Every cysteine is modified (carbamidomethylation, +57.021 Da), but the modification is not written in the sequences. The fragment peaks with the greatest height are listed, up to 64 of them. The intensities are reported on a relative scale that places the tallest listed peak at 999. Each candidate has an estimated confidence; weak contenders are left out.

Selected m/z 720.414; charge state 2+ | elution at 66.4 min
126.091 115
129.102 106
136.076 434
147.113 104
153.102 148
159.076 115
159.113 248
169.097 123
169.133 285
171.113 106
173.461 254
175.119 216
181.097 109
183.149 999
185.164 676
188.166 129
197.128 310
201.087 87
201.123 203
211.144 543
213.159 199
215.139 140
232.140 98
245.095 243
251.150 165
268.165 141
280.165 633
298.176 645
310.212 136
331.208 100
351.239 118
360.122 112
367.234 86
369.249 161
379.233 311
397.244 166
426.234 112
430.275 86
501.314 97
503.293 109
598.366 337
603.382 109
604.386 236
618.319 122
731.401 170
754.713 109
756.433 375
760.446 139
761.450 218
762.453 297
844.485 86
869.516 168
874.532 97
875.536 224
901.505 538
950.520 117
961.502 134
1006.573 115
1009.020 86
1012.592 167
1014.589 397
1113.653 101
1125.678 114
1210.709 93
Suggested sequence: TGAPVIGLIDSAGLR (firm)
Modifications: none | Elemental formula: C63H110N18O20 | Monoisotopic mass: 1438.8144 Da | Explained intensity: 15% | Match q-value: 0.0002 | Stretches of unproven order: T1-G2, S11-L14
Assignments: 159.076 b2 | 175.119 y1 | 426.234 b5 | 503.293 y5 | 618.319 y6 | 731.401 y7 | 844.485 y8 | 901.505 y9 | 1014.589 y10 | 1113.653 y11 | 1210.709 y12

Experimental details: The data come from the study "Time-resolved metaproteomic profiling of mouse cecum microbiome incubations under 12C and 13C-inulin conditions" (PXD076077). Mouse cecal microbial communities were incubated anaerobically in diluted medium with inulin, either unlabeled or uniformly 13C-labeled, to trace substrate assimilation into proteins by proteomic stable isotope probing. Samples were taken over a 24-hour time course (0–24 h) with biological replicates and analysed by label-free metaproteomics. The digesting enzyme was trypsin. MS2 spectra: HCD, acquired on Orbitrap Fusion.